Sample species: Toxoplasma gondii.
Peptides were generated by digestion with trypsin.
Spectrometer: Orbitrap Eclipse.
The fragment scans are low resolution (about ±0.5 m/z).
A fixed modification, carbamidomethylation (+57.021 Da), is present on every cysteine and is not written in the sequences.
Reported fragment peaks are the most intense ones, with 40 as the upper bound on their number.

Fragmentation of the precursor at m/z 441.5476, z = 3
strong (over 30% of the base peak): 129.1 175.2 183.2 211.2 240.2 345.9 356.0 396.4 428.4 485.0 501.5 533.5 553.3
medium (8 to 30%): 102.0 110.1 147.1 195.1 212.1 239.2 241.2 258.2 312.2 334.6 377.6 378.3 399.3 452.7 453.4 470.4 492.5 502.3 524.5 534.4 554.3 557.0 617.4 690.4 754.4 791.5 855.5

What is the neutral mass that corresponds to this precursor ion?
First m/z − 1.00728, then × 3: 1321.621 Da.

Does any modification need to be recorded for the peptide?
Yes. Mods: oxidation on M7.

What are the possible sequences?
EQPLTHM(ox)ASHR
Conf.: 99%

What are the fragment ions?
{"102.0": "a1", "110.1": "imm H", "175.2": "y1", "240.2": "b2-H2O", "258.2": "b2", "312.2": "y2", "356.0": "y9 3+", "377.6": "y6 2+", "399.3": "y3", "428.4": "y7 2+", "453.4": "y4-NH3", "470.4": "y4", "485.0": "y8 2+", "524.5": "y9-H2O 2+", "533.5": "y9 2+", "617.4": "y5", "754.4": "y6", "855.5": "y7"}

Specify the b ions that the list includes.
b2.